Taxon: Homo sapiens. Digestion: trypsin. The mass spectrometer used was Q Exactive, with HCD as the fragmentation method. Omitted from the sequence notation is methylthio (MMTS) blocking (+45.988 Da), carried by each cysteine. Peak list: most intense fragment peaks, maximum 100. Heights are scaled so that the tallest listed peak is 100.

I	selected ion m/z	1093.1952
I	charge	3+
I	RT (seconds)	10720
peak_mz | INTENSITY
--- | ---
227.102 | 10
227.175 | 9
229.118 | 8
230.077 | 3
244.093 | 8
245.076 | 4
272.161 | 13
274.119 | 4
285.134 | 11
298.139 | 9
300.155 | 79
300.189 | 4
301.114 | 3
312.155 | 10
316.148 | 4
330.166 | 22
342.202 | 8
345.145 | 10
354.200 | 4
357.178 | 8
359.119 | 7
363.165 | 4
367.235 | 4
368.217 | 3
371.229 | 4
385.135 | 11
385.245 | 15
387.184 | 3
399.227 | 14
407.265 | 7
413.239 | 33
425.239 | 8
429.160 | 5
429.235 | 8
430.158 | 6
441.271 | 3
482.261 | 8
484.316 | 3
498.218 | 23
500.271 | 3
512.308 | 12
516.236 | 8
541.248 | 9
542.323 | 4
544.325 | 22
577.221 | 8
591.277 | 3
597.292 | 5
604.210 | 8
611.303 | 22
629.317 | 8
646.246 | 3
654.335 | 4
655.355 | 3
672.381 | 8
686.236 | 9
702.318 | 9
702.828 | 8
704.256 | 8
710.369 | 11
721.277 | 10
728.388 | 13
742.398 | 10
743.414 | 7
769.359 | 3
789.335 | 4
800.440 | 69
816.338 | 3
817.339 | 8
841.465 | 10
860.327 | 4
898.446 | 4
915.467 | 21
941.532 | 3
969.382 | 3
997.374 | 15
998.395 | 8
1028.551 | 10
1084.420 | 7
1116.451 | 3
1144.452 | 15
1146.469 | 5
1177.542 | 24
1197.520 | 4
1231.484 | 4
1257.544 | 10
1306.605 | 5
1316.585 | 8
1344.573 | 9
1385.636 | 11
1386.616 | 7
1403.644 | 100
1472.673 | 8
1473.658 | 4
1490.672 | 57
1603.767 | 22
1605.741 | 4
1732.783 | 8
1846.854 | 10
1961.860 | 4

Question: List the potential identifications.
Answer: ADIIVSELLGSFADNELSPECLDGAQHFLK
Certainty: secure, 99%

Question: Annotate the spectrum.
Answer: internal PE (227.10) | internal II (227.18) | internal DI (229.12) | internal DN (230.08) | internal NE (244.09) | a3 (272.16) | internal HF (285.13) | internal VSE-H2O (298.14) | b3 (300.16) | internal IVS (300.19) | internal ADN (301.11) | internal SEL-H2O (312.16) | internal VSE (316.15) | internal SEL (330.17) | internal DII (342.20) | internal NEL (357.18) | internal DNE (359.12) | internal GSFA (363.17) | internal LLGS (371.23) | a4 (385.25) | y3 (407.27) | b4 (413.24) | internal IVSE (429.24) | internal ADNE (430.16) | internal DIIV (441.27) | a5 (484.32) | b5 (512.31) | y4 (544.33) | internal PECLD (604.21) | y5-NH3 (655.36) | y5 (672.38) | y12++ (702.32) | b7-H2O (710.37) | b7 (728.39) | y6 (743.41) | y7 (800.44) | b8 (841.47) | y8-NH3 (898.45) | y8 (915.47) | y9 (1028.55) | y10 (1177.54) | y11 (1306.61) | y12-H2O (1385.64) | y12-NH3 (1386.62) | y12 (1403.64) | y13-H2O (1472.67) | y13-NH3 (1473.66) | y13 (1490.67) | y14 (1603.77) | y15 (1732.78) | y16 (1846.85) | y17 (1961.86)

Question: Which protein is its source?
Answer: Protein arginine N-methyltransferase 5 (PRMT5, O14744), residues 429 to 458.

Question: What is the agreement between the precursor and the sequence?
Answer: Error -1.4 ppm vs. calculated m/z 1093.1967.

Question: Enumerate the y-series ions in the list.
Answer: y3, y4, y5, y6, y7, y8, y9, y10, y11, y12, y13, y14, y15, y16 and y17.